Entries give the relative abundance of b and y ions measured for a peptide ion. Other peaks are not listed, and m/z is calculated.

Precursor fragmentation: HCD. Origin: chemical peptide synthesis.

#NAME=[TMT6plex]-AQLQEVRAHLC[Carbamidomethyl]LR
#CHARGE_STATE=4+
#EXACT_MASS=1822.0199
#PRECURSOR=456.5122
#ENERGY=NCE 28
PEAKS
175.119 <6> <y1+>
281.163 <13> <y4++>
288.203 <7> <y2+>
301.207 <14> <b1+>
342.199 <14> <y8+++>
349.692 <2> <y5++>
385.211 <5> <y6++>
421.577 <9> <b9+++>
427.900 <5> <y10+++>
429.266 <100> <b2+>
448.234 <39> <y3+>
459.272 <2> <b10+++>
465.594 <6> <y11+++>
512.615 <2> <b11+++>
512.795 <38> <y8++>
527.814 <4> <b7++>
542.350 <28> <b3+>
563.333 <12> <b8++>
577.317 <89> <y9++>
631.862 <29> <b9++>
641.346 <50> <y10++>
670.409 <2> <b4+>
697.888 <6> <y11++>
769.414 <1> <y6+>
799.451 <2> <b5+>
$$$$

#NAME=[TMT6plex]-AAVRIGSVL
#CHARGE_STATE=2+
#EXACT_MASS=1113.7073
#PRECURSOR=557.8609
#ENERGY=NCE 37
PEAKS
132.102 <25> <y1+>
231.170 <49> <y2+>
301.207 <51> <b1+>
314.211 <100> <b4++>
370.753 <8> <b5++>
372.244 <59> <b2+>
399.263 <17> <b6++>
442.779 <76> <b7++>
471.313 <63> <b3+>
492.314 <71> <b8++>
644.409 <10> <y6+>
743.477 <19> <y7+>
814.515 <61> <y8+>
884.552 <7> <b7+>
$$$$

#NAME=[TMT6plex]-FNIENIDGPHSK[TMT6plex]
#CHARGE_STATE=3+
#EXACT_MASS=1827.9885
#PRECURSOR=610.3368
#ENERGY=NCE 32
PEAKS
300.687 <41> <y3++>
349.213 <24> <y4++>
376.276 <23> <y1+>
377.239 <7> <b1+>
377.724 <100> <y5++>
435.238 <15> <y6++>
463.308 <69> <y2+>
491.282 <16> <b2+>
491.780 <4> <y7++>
548.801 <6> <y8++>
600.367 <27> <y3+>
613.322 <2> <y9++>
669.864 <9> <y10++>
683.851 <7> <b10++>
697.419 <11> <y4+>
726.886 <4> <y11++>
727.367 <6> <b11++>
733.408 <27> <b4+>
754.441 <22> <y5+>
847.451 <37> <b5+>
869.468 <18> <y6+>
960.535 <9> <b6+>
982.552 <2> <y7+>
1075.562 <59> <b7+>
1096.595 <2> <y8+>
1132.584 <19> <b8+>
$$$$

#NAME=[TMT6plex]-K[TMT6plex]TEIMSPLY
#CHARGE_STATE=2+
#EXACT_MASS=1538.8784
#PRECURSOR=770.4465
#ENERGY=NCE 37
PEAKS
182.081 <4> <y1+>
295.165 <11> <y2+>
392.218 <21> <y3+>
465.805 <53> <b4++>
479.250 <5> <y4+>
531.325 <80> <b5++>
574.841 <100> <b6++>
587.428 <13> <b1+>
623.367 <20> <b7++>
679.910 <14> <b8++>
688.476 <5> <b2+>
817.518 <34> <b3+>
930.602 <30> <b4+>
1061.643 <28> <b5+>
1148.675 <22> <b6+>
$$$$

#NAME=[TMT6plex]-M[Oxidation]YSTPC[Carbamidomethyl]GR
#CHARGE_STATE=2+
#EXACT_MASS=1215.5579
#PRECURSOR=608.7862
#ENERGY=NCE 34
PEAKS
175.119 <100> <y1+>
377.206 <50> <b1+>
489.224 <100> <y4+>
728.349 <100> <b4+>
840.367 <100> <y7+>
$$$$

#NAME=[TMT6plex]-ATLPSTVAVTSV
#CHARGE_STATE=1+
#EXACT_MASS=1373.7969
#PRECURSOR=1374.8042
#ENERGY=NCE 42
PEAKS
301.207 <59> <b1+>
402.255 <100> <b2+>
515.339 <48> <b3+>
612.392 <3> <b4+>
699.424 <11> <b5+>
800.472 <13> <b6+>
899.540 <4> <b7+>
970.577 <2> <b8+>
$$$$

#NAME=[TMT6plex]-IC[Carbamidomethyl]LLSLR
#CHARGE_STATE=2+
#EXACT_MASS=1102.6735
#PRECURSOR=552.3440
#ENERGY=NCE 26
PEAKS
175.119 <100> <y1+>
288.203 <7> <y2+>
343.254 <51> <b1+>
375.235 <12> <y3+>
488.319 <8> <y4+>
503.285 <13> <b2+>
601.403 <9> <y5+>
616.369 <25> <b3+>
729.453 <56> <b4+>
761.434 <53> <y6+>
816.485 <58> <b5+>
929.569 <50> <b6+>
$$$$

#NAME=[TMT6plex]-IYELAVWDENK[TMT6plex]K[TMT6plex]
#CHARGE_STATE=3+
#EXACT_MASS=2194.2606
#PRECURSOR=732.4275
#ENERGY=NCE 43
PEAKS
343.254 <100> <b1+>
367.270 <4> <y2++>
376.276 <49> <y1+>
424.292 <16> <y3++>
488.813 <45> <y4++>
506.318 <37> <b2+>
546.327 <7> <y5++>
635.360 <96> <b3+>
639.366 <19> <y6++>
688.901 <9> <y7++>
724.419 <10> <y8++>
733.534 <9> <y2+>
748.444 <65> <b4+>
780.961 <5> <y9++>
819.481 <89> <b5+>
847.577 <9> <y3+>
918.550 <32> <b6+>
927.014 <4> <y11++>
976.619 <9> <y4+>
1091.646 <13> <y5+>
1219.656 <11> <b8+>
1277.725 <13> <y6+>
1376.794 <5> <y7+>
1447.831 <2> <y8+>
$$$$